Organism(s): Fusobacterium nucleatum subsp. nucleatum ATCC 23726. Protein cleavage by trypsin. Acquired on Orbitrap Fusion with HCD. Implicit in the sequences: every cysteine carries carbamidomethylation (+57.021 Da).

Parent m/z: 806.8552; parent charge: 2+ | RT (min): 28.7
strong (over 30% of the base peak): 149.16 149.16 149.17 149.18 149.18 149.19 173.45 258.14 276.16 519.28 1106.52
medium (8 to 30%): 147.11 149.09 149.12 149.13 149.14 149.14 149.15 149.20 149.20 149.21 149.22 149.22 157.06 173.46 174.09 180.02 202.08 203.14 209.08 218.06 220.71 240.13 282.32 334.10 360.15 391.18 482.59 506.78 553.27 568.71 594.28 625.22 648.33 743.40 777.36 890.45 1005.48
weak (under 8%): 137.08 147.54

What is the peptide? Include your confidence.
NSGTM[+15.9949]TDIEEKDEK
Match probability: 99%
Lower-ranked matches: -

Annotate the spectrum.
[(147.11, "y1"), (174.09, "a2"), (202.08, "b2"), (258.14, "y2-H2O"), (276.16, "y2"), (360.15, "b4"), (391.18, "y3"), (519.28, "y4"), (648.33, "y5"), (777.36, "y6"), (890.45, "y7"), (1005.48, "y8"), (1106.52, "y9")]

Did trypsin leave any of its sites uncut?
No cut occurred after K11, so the count is 1.

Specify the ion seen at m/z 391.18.
The ion y3 accounts for m/z 391.18: the last 3 residues (DEK), charge 1+.